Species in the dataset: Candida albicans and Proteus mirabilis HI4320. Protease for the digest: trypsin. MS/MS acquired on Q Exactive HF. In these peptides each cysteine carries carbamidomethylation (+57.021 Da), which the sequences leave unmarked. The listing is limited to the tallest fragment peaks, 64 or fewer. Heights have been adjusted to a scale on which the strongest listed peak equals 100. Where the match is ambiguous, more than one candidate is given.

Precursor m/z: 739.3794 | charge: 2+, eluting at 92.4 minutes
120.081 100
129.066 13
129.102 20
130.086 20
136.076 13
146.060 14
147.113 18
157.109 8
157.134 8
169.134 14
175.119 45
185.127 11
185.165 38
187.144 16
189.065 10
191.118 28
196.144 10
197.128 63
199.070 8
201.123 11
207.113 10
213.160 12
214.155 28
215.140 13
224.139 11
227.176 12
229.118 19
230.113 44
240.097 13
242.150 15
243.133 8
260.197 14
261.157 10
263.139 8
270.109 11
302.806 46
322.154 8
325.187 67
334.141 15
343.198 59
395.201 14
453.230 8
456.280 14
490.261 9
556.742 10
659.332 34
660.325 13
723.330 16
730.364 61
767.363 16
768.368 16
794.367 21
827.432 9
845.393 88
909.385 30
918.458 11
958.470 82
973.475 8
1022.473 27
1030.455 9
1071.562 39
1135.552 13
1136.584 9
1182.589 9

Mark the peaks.
845.39	y(8)-CH4SO
958.47	y(9)-CH4SO
325.19	b(3)-H2O
197.13	b(2)-H2O
730.36	parent-H2O^2
343.20	b(3)
175.12	y(1)
1071.56	y(10)-CH4SO
659.33	y(6)-CH4SO
909.39	y(8)
1022.47	y(9)
794.37	y(7)
187.14	a(2)
723.33	y(6)
456.28	b(4)
215.14	b(2)
1135.55	y(10)
322.15	y(2)
157.11	y(1)-H2O

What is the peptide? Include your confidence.
LTQLLDAGMNVM(+15.99)R
Estimated confidence: 0.85
Alternative assignments: LTQLLDAGM(+15.99)NVMR, probability 0.10
Same sequence; the site is what is uncertain.

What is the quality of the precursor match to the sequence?
The m/z calculates to 739.3787, so the error is +0.9 ppm.

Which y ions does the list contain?
y1, y2, y6, y7, y8, y9 and y10.

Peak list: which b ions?
b2, b3 and b4.

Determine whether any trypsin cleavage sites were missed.
None were missed.